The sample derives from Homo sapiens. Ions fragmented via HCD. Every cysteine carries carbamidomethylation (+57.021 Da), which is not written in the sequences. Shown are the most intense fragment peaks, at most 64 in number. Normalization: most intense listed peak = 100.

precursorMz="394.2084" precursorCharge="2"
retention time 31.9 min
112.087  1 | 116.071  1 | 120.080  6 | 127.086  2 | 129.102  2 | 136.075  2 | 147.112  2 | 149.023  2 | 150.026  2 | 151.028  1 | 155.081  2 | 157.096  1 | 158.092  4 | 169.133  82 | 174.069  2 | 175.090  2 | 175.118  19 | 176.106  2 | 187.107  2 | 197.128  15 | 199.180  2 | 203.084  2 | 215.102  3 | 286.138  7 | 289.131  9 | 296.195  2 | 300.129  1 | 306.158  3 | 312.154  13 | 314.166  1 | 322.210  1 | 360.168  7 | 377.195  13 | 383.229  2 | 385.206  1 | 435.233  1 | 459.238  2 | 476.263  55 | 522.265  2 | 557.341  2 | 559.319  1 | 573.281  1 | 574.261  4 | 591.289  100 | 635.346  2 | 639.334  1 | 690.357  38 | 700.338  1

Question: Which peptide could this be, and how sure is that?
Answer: PVDVAMR
Estimated confidence: high, 99%

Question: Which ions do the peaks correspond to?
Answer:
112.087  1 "imm R-NH3" | 116.071  1 "n/a" | 120.080  6 "n/a" | 127.086  2 "n/a" | 129.102  2 "n/a" | 136.075  2 "n/a" | 147.112  2 "n/a" | 149.023  2 "n/a" | 150.026  2 "n/a" | 151.028  1 "n/a" | 155.081  2 "n/a" | 157.096  1 "n/a" | 158.092  4 "y1-NH3" | 169.133  82 "a2" | 174.069  2 "n/a" | 175.090  2 "int AM-CO" | 175.118  19 "y1" | 176.106  2 "n/a" | 187.107  2 "int VD-CO" | 197.128  15 "b2" | 199.180  2 "n/a" | 203.084  2 "int AM" | 215.102  3 "int VD" | 286.138  7 "int DVA" | 289.131  9 "y2-NH3" | 296.195  2 "n/a" | 300.129  1 "n/a" | 306.158  3 "y2" | 312.154  13 "b3" | 314.166  1 "n/a" | 322.210  1 "n/a" | 360.168  7 "y3-NH3" | 377.195  13 "y3" | 383.229  2 "n/a" | 385.206  1 "p-H2O^2" | 435.233  1 "n/a" | 459.238  2 "y4-NH3" | 476.263  55 "y4" | 522.265  2 "n/a" | 557.341  2 "n/a" | 559.319  1 "n/a" | 573.281  1 "y5-H2O" | 574.261  4 "y5-NH3" | 591.289  100 "y5" | 635.346  2 "n/a" | 639.334  1 "n/a" | 690.357  38 "y6" | 700.338  1 "n/a"

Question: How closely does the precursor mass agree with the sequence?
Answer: The error is -4.5 ppm relative to the theoretical m/z of 394.2102.

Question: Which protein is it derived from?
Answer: Protein phosphatase 1 regulatory subunit 3C (PPP1R3C, Q9UQK1), residues 21 to 27.

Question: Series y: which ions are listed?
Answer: y1, y2, y3, y4, y5 and y6.

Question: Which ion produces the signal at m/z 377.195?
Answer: The peak at m/z 377.195 is y3: the last 3 residues (AMR), charge 1+.